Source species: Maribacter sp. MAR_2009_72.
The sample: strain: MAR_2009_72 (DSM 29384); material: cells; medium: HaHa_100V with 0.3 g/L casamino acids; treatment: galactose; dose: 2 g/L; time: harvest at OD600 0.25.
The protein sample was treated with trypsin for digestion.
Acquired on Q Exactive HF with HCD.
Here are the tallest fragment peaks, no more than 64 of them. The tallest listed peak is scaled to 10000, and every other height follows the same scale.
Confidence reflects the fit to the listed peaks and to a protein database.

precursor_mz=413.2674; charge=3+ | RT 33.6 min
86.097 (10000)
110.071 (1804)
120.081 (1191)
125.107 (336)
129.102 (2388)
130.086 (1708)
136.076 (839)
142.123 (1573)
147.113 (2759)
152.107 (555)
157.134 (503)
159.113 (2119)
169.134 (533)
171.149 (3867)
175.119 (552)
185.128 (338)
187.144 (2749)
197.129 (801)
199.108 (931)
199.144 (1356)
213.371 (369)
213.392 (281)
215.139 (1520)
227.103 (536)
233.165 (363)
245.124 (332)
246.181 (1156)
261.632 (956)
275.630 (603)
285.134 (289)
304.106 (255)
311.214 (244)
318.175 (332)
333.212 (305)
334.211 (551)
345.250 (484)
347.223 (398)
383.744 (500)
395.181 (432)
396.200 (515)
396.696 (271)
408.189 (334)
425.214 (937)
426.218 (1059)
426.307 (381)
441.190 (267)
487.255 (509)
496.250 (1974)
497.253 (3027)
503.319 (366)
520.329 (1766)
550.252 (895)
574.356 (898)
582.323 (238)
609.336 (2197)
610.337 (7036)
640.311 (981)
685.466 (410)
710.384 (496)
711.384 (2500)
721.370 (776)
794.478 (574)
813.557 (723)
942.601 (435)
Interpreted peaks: 147.113 -> y1 | 246.181 -> y2 | 345.250 -> y3 | 685.466 -> y6 | 813.557 -> y7 | 942.601 -> y8 | 520.329 -> y9++ | 347.223 -> y9+++ | 199.144 -> b2 | 129.102 -> y1-H2O | 130.086 -> y1-NH3 | 171.149 -> a2 | 582.323 -> int(PEKNL) | 86.097 -> Imm-L/I
Proposed peptides:
* VVPEKNLLVVK | 0.99
Mods: none
Precursor error: -0.2 ppm
Share of listed intensity explained: 36%
Cleavages seen: 7 of 10
Neutral mass: 1236.780 Da
Stretches of unproven order: N6-L8